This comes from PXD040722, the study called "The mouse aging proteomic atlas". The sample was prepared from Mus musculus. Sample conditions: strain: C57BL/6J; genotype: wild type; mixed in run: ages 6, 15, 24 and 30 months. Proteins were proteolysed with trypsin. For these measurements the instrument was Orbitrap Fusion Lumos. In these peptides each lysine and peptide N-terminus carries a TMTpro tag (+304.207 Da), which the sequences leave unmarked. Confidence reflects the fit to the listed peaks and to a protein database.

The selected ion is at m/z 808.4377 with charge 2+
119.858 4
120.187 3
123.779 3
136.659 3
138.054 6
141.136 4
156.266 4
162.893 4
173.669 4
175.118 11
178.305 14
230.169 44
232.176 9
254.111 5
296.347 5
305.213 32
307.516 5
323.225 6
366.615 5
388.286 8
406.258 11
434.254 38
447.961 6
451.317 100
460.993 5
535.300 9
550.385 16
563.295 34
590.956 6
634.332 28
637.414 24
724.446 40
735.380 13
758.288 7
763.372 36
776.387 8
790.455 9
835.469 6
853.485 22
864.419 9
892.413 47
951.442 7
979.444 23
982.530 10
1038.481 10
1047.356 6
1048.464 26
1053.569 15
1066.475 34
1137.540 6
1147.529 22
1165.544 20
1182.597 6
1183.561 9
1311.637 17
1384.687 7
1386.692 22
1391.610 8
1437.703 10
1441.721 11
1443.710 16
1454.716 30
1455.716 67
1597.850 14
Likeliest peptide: EEAEESSVK
Conf.: high, 99%
Alternative assignments: none close
Mass error: +0.7 ppm
Explained intensity: 60%
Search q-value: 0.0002
Protein: Nesprin-2 (Syne2, Q6ZWQ0)
Position in protein: 4105-4113
Peak identities: 305.21 cleaved tag; 406.26 a1; 434.25 b1; 451.32 y1; 535.30 a2; 550.39 y2; 563.30 b2; 634.33 b3; 637.41 y3; 724.45 y4; 735.38 a4; 763.37 b4; 835.47 y5-H2O; 853.49 y5; 864.42 a5; 892.41 b5; 979.44 b6; 982.53 y6; 1038.48 a7; 1048.46 b7-H2O; 1053.57 y7; 1066.48 b7; 1147.53 b8-H2O; 1165.54 b8; 1182.60 y8